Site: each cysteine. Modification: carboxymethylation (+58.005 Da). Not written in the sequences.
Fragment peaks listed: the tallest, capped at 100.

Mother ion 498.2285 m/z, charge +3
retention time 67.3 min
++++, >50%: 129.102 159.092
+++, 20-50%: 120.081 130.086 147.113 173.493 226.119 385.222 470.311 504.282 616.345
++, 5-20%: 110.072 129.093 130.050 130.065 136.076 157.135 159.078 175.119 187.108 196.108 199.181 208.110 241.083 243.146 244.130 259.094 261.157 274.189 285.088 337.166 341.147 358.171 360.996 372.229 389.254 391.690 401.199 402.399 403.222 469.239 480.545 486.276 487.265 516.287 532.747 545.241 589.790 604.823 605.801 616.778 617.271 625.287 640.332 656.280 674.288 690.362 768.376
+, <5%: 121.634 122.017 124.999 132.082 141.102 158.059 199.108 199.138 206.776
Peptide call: [Formyl]-SKWDEEWDKNK 0.80; S[Formyl]KWDEEWDKNK 0.05
The doubt is over which residue is modified.
Source protein: Clathrin interactor 1 (CLINT1, Q14677)
Position in protein: 182-192
Labelled peaks, taking the likeliest candidate: y1 +K = 147.113 | y2 +N = 261.157 | y3 +K = 389.254 | y4 +D = 504.282 | y5 +W = 690.362 | y9^2 = 625.287 | b2 +[Formyl]-SK = 244.130 | b4 +WD = 545.241 | b5 +E = 674.288 | b9^2 = 616.778 | y1-18 = 129.102 | y1-17 = 130.086 | y2-18 = 243.146 | y3-17 = 372.229 | y4-18 = 486.276 | y5-17^2 = 337.166 | y6-18^2 = 401.199 | b2-18 = 226.119 | b5-18 = 656.280 | imm W = 159.092

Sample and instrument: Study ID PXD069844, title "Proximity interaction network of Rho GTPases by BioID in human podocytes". The biological source of the sample is Homo sapiens. Sample conditions: material: immortalized podocytes, streptavidin pulldown; treatment: BioID bait Cdc42; genotype: wild type. Protease: trypsin. Acquisition was done on Orbitrap Fusion.